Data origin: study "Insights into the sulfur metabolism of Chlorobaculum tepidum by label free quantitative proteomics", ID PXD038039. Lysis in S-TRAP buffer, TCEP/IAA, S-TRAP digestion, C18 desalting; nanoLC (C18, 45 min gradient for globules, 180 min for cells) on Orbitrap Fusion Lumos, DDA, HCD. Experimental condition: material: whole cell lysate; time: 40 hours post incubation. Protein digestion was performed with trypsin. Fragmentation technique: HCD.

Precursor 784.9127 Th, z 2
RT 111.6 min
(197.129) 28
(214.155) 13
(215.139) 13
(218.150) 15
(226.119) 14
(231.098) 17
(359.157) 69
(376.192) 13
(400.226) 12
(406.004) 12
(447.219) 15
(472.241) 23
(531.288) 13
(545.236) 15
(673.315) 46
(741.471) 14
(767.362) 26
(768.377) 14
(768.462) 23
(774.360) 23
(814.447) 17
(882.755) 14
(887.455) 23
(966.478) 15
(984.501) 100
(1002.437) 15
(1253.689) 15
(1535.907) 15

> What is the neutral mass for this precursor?
1567.811 Da, which is the difference m/z − 1.00728 multiplied by 2.

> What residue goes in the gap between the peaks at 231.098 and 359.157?
They sit 128.059 apart, and that matches glutamine (Q) (residue mass 128.059).

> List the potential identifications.
  TEQLLPITPEGGDAK - 99%

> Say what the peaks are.
- 197.129: IT-H2O internal
- 215.139: IT internal
- 218.150: y2
- 231.098: b2
- 359.157: b3
- 447.219: y5
- 472.241: b4
- 673.315: y7
- 774.360: y8
- 887.455: y9
- 984.501: y10

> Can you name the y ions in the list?
y2, y5, y7, y8, y9 and y10.

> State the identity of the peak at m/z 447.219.
The ion observed at m/z 447.219 is y5. It represents the last 5 residues (GGDAK), charge 1+.

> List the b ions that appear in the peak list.
b2, b3 and b4.